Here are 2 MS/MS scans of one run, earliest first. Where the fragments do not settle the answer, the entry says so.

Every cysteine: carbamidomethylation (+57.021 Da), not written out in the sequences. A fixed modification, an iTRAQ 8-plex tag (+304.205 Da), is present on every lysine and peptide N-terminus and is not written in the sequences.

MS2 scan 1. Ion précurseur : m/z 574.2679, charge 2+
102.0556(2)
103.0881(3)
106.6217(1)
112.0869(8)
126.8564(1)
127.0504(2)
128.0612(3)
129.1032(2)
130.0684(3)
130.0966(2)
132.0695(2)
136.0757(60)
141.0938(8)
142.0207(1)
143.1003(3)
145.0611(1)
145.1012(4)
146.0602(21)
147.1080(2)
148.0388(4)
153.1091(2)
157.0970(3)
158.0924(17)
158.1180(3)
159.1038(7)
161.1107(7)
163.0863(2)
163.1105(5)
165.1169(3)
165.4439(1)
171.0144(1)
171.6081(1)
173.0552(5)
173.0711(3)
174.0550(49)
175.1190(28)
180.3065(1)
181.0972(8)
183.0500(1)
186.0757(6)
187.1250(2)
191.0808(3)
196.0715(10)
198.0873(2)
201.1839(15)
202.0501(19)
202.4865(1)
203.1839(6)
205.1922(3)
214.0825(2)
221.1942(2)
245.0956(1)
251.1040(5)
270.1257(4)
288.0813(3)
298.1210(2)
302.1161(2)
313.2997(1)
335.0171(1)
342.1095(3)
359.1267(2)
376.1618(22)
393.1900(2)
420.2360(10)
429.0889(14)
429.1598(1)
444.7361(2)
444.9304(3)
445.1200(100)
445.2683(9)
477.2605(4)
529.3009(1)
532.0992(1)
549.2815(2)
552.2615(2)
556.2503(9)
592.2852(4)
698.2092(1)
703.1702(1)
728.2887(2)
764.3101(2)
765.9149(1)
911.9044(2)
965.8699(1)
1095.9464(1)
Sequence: not identified

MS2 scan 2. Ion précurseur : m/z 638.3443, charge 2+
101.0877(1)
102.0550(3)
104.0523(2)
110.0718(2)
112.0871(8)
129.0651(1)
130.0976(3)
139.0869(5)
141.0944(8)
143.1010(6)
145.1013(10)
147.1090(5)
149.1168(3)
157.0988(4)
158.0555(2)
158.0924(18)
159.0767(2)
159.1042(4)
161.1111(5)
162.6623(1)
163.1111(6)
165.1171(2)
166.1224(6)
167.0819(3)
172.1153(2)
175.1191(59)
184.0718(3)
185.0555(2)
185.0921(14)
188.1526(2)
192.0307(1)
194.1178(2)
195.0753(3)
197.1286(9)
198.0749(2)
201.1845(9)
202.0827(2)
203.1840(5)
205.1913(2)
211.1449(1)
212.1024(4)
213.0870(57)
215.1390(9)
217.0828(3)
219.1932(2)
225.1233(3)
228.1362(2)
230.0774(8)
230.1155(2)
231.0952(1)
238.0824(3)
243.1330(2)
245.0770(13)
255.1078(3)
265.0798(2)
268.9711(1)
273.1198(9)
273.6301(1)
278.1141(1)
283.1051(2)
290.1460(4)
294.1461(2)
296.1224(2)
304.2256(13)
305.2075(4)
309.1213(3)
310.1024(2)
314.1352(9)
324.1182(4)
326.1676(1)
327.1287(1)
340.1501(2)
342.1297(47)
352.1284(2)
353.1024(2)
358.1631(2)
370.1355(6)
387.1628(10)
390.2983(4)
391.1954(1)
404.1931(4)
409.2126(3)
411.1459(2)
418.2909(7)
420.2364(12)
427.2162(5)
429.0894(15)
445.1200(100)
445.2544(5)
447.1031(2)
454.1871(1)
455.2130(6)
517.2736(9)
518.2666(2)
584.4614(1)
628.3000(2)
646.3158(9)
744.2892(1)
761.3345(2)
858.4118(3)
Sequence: IPDEINDR
Reliability: fairly confident
Precursor error: -2.6 ppm
Matched intensity: 32%
Residues whose order the peaks leave open: none
Annotated peaks:
y1 175.1191
y2 290.1460
y3 404.1931
y4 517.2736
y5 646.3158
y6 761.3345
y7 858.4118
b1 418.2909
y1-NH3 158.0924
y2-NH3 273.1198
y3-NH3 387.1628
y5-H2O 628.3000
a1 390.2983
internal PDE-H2O 324.1182
internal DEI-H2O 340.1501
internal PDE 342.1297
internal DEI 358.1631
internal PDEI 455.2130
immonium E 102.0550
immonium R-NH3 112.0871
intact tag 305.2075

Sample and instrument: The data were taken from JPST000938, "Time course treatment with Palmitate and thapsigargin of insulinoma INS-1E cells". The origin of the sample is Rattus rattus. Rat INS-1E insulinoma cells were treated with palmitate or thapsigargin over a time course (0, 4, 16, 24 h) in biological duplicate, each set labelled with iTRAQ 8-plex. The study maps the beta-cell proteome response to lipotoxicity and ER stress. The sample: material: INS-1E insulinoma cells; strain: INS-1E. The peptides come from proteins digested with trypsin. The measurements used LTQ Orbitrap Velos as the mass spectrometer and HCD for fragmentation.